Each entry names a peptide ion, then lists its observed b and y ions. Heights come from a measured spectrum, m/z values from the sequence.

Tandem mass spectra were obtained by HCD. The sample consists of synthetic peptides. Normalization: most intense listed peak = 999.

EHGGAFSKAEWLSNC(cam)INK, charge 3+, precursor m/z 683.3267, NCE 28
#1 productMz = 131.081 i = 23 label = y2(2+)
#2 productMz = 147.113 i = 232 label = y1
#3 productMz = 261.156 i = 294 label = y2
#4 productMz = 267.109 i = 723 label = b2
#5 productMz = 324.130 i = 145 label = b3
#6 productMz = 374.240 i = 34 label = y3
#7 productMz = 443.214 i = 61 label = b9(2+)
#8 productMz = 452.189 i = 108 label = b5
#9 productMz = 507.736 i = 115 label = b10(2+)
#10 productMz = 534.270 i = 133 label = y4
#11 productMz = 599.257 i = 140 label = b6
#12 productMz = 600.775 i = 128 label = b11(2+)
#13 productMz = 617.798 i = 31 label = y10(2+)
#14 productMz = 648.313 i = 371 label = y5
#15 productMz = 657.317 i = 112 label = b12(2+)
#16 productMz = 686.289 i = 101 label = b7
#17 productMz = 725.361 i = 54 label = y12(2+)
#18 productMz = 735.345 i = 782 label = y6
#19 productMz = 798.896 i = 87 label = y13(2+)
#20 productMz = 837.870 i = 62 label = b15(2+)
#21 productMz = 848.429 i = 540 label = y7
#22 productMz = 862.925 i = 170 label = y15(2+)
#23 productMz = 885.421 i = 54 label = b9
#24 productMz = 891.436 i = 999 label = y16(2+)
#25 productMz = 894.412 i = 47 label = b16(2+)
#26 productMz = 1034.509 i = 403 label = y8
#27 productMz = 1163.551 i = 191 label = y9
#28 productMz = 1234.589 i = 162 label = y10

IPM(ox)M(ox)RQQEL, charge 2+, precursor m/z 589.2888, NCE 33
#1 productMz = 132.102 i = 35 label = y1
#2 productMz = 211.144 i = 46 label = b2
#3 productMz = 261.145 i = 15 label = y2
#4 productMz = 358.180 i = 7 label = b3
#5 productMz = 389.203 i = 17 label = y3
#6 productMz = 395.191 i = 5 label = b6(2+)
#7 productMz = 459.220 i = 29 label = b7(2+)
#8 productMz = 484.220 i = 30 label = y7(2+)
#9 productMz = 517.262 i = 7 label = y4
#10 productMz = 523.742 i = 123 label = b8(2+)
#11 productMz = 532.747 i = 999 label = y8(2+)
#12 productMz = 661.316 i = 7 label = b5
#13 productMz = 673.363 i = 45 label = y5
#14 productMz = 789.375 i = 11 label = b6
#15 productMz = 820.398 i = 84 label = y6
#16 productMz = 917.433 i = 15 label = b7
#17 productMz = 967.434 i = 113 label = y7
#18 productMz = 1046.476 i = 8 label = b8
#19 productMz = 1064.486 i = 97 label = y8

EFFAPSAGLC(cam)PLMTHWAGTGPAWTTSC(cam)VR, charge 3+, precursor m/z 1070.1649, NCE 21
#1 productMz = 175.119 i = 34 label = y1
#2 productMz = 277.118 i = 108 label = b2
#3 productMz = 424.187 i = 258 label = b3
#4 productMz = 495.224 i = 229 label = b4
#5 productMz = 618.296 i = 23 label = y11(2+)
#6 productMz = 750.346 i = 45 label = b7
#7 productMz = 894.418 i = 26 label = y16(2+)
#8 productMz = 920.451 i = 27 label = b9
#9 productMz = 959.938 i = 23 label = y17(2+)
#10 productMz = 1077.515 i = 22 label = y9
#11 productMz = 1134.536 i = 25 label = y10
#12 productMz = 1145.022 i = 113 label = y20(2+)
#13 productMz = 1201.564 i = 35 label = y21(2+)
#14 productMz = 1230.074 i = 248 label = y22(2+)
#15 productMz = 1265.593 i = 50 label = y23(2+)
#16 productMz = 1292.605 i = 24 label = y12
#17 productMz = 1309.109 i = 37 label = y24(2+)
#18 productMz = 1357.635 i = 999 label = y25(2+)
#19 productMz = 1393.154 i = 88 label = y26(2+)
#20 productMz = 1466.688 i = 43 label = y27(2+)

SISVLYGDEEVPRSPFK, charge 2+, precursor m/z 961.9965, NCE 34
#1 productMz = 147.113 i = 106 label = y1
#2 productMz = 201.123 i = 488 label = b2
#3 productMz = 288.155 i = 413 label = b3
#4 productMz = 387.224 i = 248 label = b4
#5 productMz = 391.234 i = 71 label = y3
#6 productMz = 478.266 i = 73 label = y4
#7 productMz = 500.308 i = 102 label = b5
#8 productMz = 634.367 i = 37 label = y5
#9 productMz = 712.346 i = 181 label = y12(2+)
#10 productMz = 731.420 i = 811 label = y6
#11 productMz = 768.888 i = 144 label = y13(2+)
#12 productMz = 818.422 i = 52 label = y14(2+)
#13 productMz = 830.488 i = 250 label = y7
#14 productMz = 861.938 i = 37 label = y15(2+)
#15 productMz = 959.531 i = 200 label = y8
#16 productMz = 1088.573 i = 453 label = y9
#17 productMz = 1203.600 i = 178 label = y10
#18 productMz = 1260.622 i = 999 label = y11
#19 productMz = 1423.685 i = 975 label = y12
#20 productMz = 1536.769 i = 382 label = y13
#21 productMz = 1635.838 i = 46 label = y14
#22 productMz = 1722.870 i = 73 label = y15

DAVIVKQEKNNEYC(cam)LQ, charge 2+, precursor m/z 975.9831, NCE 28
#1 productMz = 147.076 i = 70 label = y1
#2 productMz = 187.071 i = 206 label = b2
#3 productMz = 260.160 i = 79 label = y2
#4 productMz = 286.140 i = 999 label = b3
#5 productMz = 399.224 i = 700 label = b4
#6 productMz = 420.191 i = 148 label = y3
#7 productMz = 498.292 i = 240 label = b5
#8 productMz = 583.254 i = 41 label = y4
#9 productMz = 620.338 i = 25 label = b11(2+)
#10 productMz = 626.387 i = 14 label = b6
#11 productMz = 684.859 i = 39 label = b12(2+)
#12 productMz = 727.341 i = 50 label = y11(2+)
#13 productMz = 754.446 i = 109 label = b7
#14 productMz = 766.391 i = 62 label = b13(2+)
#15 productMz = 776.875 i = 56 label = y12(2+)
#16 productMz = 833.417 i = 68 label = y13(2+)
#17 productMz = 846.406 i = 121 label = b14(2+)
#18 productMz = 882.951 i = 20 label = y14(2+)
#19 productMz = 883.488 i = 147 label = b8
#20 productMz = 902.949 i = 145 label = b15(2+)
#21 productMz = 918.470 i = 49 label = y15(2+)
#22 productMz = 1011.583 i = 46 label = b9
#23 productMz = 1068.478 i = 75 label = y8
#24 productMz = 1125.626 i = 27 label = b10
#25 productMz = 1197.521 i = 64 label = y9
#26 productMz = 1239.669 i = 28 label = b11
#27 productMz = 1325.579 i = 58 label = y10
#28 productMz = 1368.712 i = 57 label = b12
#29 productMz = 1453.674 i = 71 label = y11
#30 productMz = 1531.775 i = 35 label = b13
#31 productMz = 1552.742 i = 26 label = y12

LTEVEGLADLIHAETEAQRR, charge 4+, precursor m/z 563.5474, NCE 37
#1 productMz = 175.119 i = 299 label = y1
#2 productMz = 215.139 i = 289 label = b2
#3 productMz = 265.662 i = 38 label = y4(2+)
#4 productMz = 344.182 i = 63 label = b3
#5 productMz = 366.520 i = 108 label = y9(3+)
#6 productMz = 380.707 i = 69 label = y6(2+)
#7 productMz = 441.909 i = 35 label = y11(3+)
#8 productMz = 480.251 i = 101 label = y12(3+)
#9 productMz = 480.746 i = 233 label = y8(2+)
#10 productMz = 503.930 i = 68 label = y13(3+)
#11 productMz = 530.316 i = 77 label = y4
#12 productMz = 541.625 i = 38 label = y14(3+)
#13 productMz = 549.276 i = 712 label = y9(2+)
#14 productMz = 605.818 i = 404 label = y10(2+)
#15 productMz = 662.360 i = 732 label = y11(2+)
#16 productMz = 719.873 i = 606 label = y12(2+)
#17 productMz = 755.392 i = 999 label = y13(2+)
#18 productMz = 760.406 i = 84 label = y6
#19 productMz = 811.934 i = 132 label = y14(2+)
#20 productMz = 840.445 i = 865 label = y15(2+)
#21 productMz = 896.952 i = 115 label = b17(2+)
#22 productMz = 904.966 i = 594 label = y16(2+)
#23 productMz = 954.500 i = 174 label = y17(2+)
#24 productMz = 960.486 i = 50 label = y8
#25 productMz = 1097.545 i = 46 label = y9

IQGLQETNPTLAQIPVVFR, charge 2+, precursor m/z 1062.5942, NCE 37
#1 productMz = 175.119 i = 217 label = y1
#2 productMz = 242.150 i = 448 label = b2
#3 productMz = 299.171 i = 809 label = b3
#4 productMz = 322.187 i = 155 label = y2
#5 productMz = 412.255 i = 84 label = b4
#6 productMz = 421.256 i = 111 label = y3
#7 productMz = 520.324 i = 32 label = y4
#8 productMz = 540.314 i = 22 label = b5
#9 productMz = 617.377 i = 989 label = y5
#10 productMz = 669.357 i = 27 label = b6
#11 productMz = 730.461 i = 173 label = y6
#12 productMz = 858.520 i = 138 label = y7
#13 productMz = 929.557 i = 415 label = y8
#14 productMz = 1042.641 i = 143 label = y9
#15 productMz = 1143.688 i = 97 label = y10
#16 productMz = 1240.741 i = 999 label = y11
#17 productMz = 1354.784 i = 259 label = y12
#18 productMz = 1455.832 i = 246 label = y13
#19 productMz = 1584.874 i = 151 label = y14
#20 productMz = 1712.933 i = 87 label = y15
#21 productMz = 1883.039 i = 35 label = y17

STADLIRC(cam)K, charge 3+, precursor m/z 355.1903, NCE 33
#1 productMz = 147.113 i = 167 label = y1
#2 productMz = 189.087 i = 142 label = b2
#3 productMz = 232.126 i = 11 label = y3(2+)
#4 productMz = 288.668 i = 77 label = y4(2+)
#5 productMz = 307.143 i = 198 label = y2
#6 productMz = 345.210 i = 442 label = y5(2+)
#7 productMz = 402.723 i = 376 label = y6(2+)
#8 productMz = 438.242 i = 259 label = y7(2+)
#9 productMz = 463.245 i = 596 label = y3
#10 productMz = 488.766 i = 14 label = y8(2+)
#11 productMz = 576.329 i = 999 label = y4
#12 productMz = 689.413 i = 670 label = y5
#13 productMz = 804.440 i = 659 label = y6
#14 productMz = 875.477 i = 75 label = y7

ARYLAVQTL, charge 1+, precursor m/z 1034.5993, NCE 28
#1 productMz = 228.146 i = 440 label = b2
#2 productMz = 391.209 i = 573 label = b3
#3 productMz = 504.293 i = 458 label = b4
#4 productMz = 575.330 i = 767 label = b5
#5 productMz = 674.398 i = 772 label = b6
#6 productMz = 802.457 i = 661 label = b7
#7 productMz = 903.505 i = 999 label = b8

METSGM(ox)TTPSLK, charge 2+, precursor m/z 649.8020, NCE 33
#1 productMz = 147.113 i = 257 label = y1
#2 productMz = 260.197 i = 167 label = y2
#3 productMz = 261.090 i = 811 label = b2
#4 productMz = 347.229 i = 80 label = y3
#5 productMz = 362.138 i = 176 label = b3
#6 productMz = 444.282 i = 999 label = y4
#7 productMz = 469.237 i = 51 label = y9(2+)
#8 productMz = 519.760 i = 72 label = y10(2+)
#9 productMz = 545.329 i = 168 label = y5
#10 productMz = 646.377 i = 263 label = y6
#11 productMz = 793.412 i = 120 label = y7
#12 productMz = 850.434 i = 351 label = y8
#13 productMz = 937.466 i = 298 label = y9
#14 productMz = 1038.514 i = 511 label = y10
#15 productMz = 1167.556 i = 92 label = y11

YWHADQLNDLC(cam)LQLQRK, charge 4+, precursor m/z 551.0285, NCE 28
#1 productMz = 147.113 i = 44 label = y1
#2 productMz = 303.214 i = 36 label = y2
#3 productMz = 336.711 i = 18 label = y5(2+)
#4 productMz = 337.140 i = 77 label = b5(2+)
#5 productMz = 350.150 i = 15 label = b2
#6 productMz = 353.543 i = 4 label = y8(3+)
#7 productMz = 393.253 i = 39 label = y6(2+)
#8 productMz = 401.169 i = 88 label = b6(2+)
#9 productMz = 429.899 i = 11 label = y10(3+)
#10 productMz = 431.272 i = 53 label = y3
#11 productMz = 457.711 i = 15 label = b7(2+)
#12 productMz = 467.594 i = 15 label = y11(3+)
#13 productMz = 473.269 i = 203 label = y7(2+)
#14 productMz = 487.209 i = 69 label = b3
#15 productMz = 514.733 i = 21 label = b8(2+)
#16 productMz = 529.811 i = 260 label = y8(2+)
#17 productMz = 544.357 i = 98 label = y4
#18 productMz = 558.246 i = 32 label = b4
#19 productMz = 572.246 i = 28 label = b9(2+)
#20 productMz = 587.324 i = 445 label = y9(2+)
#21 productMz = 617.988 i = 51 label = y15(3+)
#22 productMz = 644.346 i = 999 label = y10(2+)
#23 productMz = 672.415 i = 108 label = y5
#24 productMz = 673.273 i = 89 label = b5
#25 productMz = 680.014 i = 53 label = y16(3+)
#26 productMz = 700.888 i = 168 label = y11(2+)
#27 productMz = 764.917 i = 16 label = y12(2+)
#28 productMz = 785.499 i = 69 label = y6
#29 productMz = 801.331 i = 360 label = b6
#30 productMz = 857.949 i = 20 label = y14(2+)
#31 productMz = 914.416 i = 58 label = b7
#32 productMz = 945.530 i = 74 label = y7
#33 productMz = 1028.458 i = 5 label = b8
#34 productMz = 1058.614 i = 5 label = y8
#35 productMz = 1143.485 i = 8 label = b9